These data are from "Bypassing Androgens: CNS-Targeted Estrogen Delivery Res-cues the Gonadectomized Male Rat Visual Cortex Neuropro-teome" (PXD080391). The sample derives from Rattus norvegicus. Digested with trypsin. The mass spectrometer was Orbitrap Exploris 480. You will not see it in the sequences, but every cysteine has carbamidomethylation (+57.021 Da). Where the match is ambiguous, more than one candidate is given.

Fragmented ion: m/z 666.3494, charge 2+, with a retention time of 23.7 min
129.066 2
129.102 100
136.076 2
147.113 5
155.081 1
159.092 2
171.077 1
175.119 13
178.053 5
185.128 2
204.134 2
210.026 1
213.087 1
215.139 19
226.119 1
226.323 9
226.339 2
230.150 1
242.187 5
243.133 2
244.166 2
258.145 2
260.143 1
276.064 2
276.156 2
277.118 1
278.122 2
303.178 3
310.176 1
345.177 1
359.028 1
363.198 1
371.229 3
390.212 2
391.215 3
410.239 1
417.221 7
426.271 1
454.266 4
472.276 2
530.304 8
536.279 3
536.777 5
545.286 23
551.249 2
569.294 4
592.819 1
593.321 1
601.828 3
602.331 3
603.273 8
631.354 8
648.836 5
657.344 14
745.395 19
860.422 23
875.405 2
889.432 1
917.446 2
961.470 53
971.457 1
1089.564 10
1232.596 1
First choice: ELKTDNTLNQR, 0.99
Modifications: none
Molecular formula: C54H94N18O21
Monoisotopic mass: 1330.6841 Da
Error: +0.1 ppm
Intensity explained: 57%
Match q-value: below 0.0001
Organism: Rattus norvegicus
Precursor neutral mass: 1330.684 Da
Fragment annotation: {"961.47": "y8", "545.29": "y9 2+", "860.42": "y7", "745.40": "y6", "215.14": "a2", "657.34": "p-H2O 2+", "175.12": "y1", "1089.56": "y9", "530.30": "y4", "631.35": "y5", "417.22": "y3", "242.19": "internal LK", "536.78": "y9-NH3 2+", "454.27": "b4-H2O", "569.29": "b5-H2O", "303.18": "y2", "602.33": "y10 2+ M+1", "601.83": "y10 2+", "371.23": "b3", "536.28": "y9-H2O 2+", "243.13": "b2", "472.28": "b4", "593.32": "y10-NH3 2+", "345.18": "internal KTD", "592.82": "y10-H2O 2+", "230.15": "internal KT"}